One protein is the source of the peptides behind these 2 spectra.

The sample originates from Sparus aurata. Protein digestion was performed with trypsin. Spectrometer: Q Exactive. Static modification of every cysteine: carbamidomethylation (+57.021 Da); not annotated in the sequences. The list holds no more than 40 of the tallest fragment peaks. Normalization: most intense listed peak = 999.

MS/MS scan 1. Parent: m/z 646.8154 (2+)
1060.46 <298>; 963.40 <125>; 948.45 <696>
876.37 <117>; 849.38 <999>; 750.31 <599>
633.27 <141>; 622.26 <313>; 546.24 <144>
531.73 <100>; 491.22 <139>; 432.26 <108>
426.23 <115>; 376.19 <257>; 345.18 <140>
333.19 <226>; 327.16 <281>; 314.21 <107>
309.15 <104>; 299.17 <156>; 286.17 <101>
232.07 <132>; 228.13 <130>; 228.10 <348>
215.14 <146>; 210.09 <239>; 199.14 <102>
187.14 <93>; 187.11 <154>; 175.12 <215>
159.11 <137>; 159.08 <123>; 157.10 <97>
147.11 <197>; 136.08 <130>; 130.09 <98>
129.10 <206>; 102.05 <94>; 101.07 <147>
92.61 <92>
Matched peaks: 175.12 -> y1 +R, 376.19 -> y3 +NS, 491.22 -> y4 +D, 622.26 -> y5 +M, 750.31 -> y6 +Q, 849.38 -> y7 +V, 948.45 -> y8 +V, 159.08 -> b2 +GT, 345.18 -> b4 +SV, 228.10 -> b3-H2O, 327.16 -> b4-H2O, 426.23 -> b5-H2O, 159.11 -> int. SV-CO, 187.11 -> int. SV, 199.14 -> int. VV, 228.13 -> int. VQ, 286.17 -> int. SVV, 101.07 -> immonium Q
Shortlist:
* GTSVVVQMDNSR | very high
Looks chimeric with: ACPSGWSPCGGR, 2+, precursor 646.27. Ions: 232.07 -> b2, 546.24 -> y5, 633.27 -> y6, 876.37 -> y8, 963.40 -> y9, 1060.46 -> y10

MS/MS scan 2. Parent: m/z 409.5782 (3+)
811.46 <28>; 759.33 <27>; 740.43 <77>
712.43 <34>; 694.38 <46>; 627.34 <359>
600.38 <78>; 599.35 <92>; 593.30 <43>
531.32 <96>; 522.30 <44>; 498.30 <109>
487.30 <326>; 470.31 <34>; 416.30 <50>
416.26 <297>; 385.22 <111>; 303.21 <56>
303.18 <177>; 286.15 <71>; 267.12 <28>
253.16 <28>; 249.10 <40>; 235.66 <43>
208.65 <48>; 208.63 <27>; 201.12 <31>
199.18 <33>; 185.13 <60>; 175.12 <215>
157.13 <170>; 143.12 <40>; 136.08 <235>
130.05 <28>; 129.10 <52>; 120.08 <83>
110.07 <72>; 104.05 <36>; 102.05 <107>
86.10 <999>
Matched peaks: 175.12 -> y1 +R, 303.18 -> y2 +Q, 416.26 -> y3 +L, 208.63 -> y3++, 487.30 -> y4 +A, 600.38 -> y5 +L, 385.22 -> b3 +IRD, 498.30 -> b4 +L, 627.34 -> b5 +E, 740.43 -> b6 +L, 811.46 -> b7 +A, 286.15 -> y2-NH3, 253.16 -> b2-NH3, 470.31 -> a4, 599.35 -> a5, 712.43 -> a6, 157.13 -> int. LA-CO, 185.13 -> int. LA, 86.10 -> immonium L/I, 102.05 -> immonium E
Shortlist:
* IRDLELALQR | very high

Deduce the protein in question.
Intermediate filament protein ON3-like (LOC115585627, A0A671YCQ4).

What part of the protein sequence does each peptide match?
GTSVVVQMDNSR (221-232), IRDLELALQR (333-342).

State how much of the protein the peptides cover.
A total of 22 of 424 residues (5%).